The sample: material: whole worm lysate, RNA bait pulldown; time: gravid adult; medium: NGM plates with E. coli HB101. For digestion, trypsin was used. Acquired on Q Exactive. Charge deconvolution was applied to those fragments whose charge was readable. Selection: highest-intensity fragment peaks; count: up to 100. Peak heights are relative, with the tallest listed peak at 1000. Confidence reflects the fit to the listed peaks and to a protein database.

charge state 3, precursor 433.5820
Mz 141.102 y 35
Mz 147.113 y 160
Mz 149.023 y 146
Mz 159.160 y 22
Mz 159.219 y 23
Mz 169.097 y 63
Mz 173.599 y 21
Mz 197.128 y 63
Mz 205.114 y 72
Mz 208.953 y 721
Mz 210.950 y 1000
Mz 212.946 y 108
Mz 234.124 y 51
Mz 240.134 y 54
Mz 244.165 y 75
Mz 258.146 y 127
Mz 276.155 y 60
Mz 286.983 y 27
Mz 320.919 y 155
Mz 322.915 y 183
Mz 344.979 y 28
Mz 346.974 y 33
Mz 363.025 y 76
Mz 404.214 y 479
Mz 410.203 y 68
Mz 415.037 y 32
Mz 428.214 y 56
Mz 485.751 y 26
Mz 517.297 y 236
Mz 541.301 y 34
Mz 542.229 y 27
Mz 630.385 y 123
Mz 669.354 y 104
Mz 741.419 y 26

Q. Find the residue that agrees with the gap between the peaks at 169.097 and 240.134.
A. The spacing of 71.037 matches alanine (A), whose residue mass is 71.037.

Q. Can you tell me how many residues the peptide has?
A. Residues: 13.

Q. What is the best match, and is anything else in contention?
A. APASTIQILGAEK
Chance of being right: 99%

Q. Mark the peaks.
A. 147.113 [y1], 276.155 [y2], 404.214 [y4], 517.297 [y5], 630.385 [y6], 169.097 [b2], 240.134 [b3], 428.214 [b5], 541.301 [b6], 669.354 [b7], 258.146 [y2-H2O], 741.419 [y7-NH3], 410.203 [b5-H2O], 141.102 [a2]

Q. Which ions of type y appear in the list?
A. y1, y2, y4, y5 and y6.

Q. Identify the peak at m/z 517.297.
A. m/z 517.297, ion y5, the last 5 residues (LGAEK), charge 1+.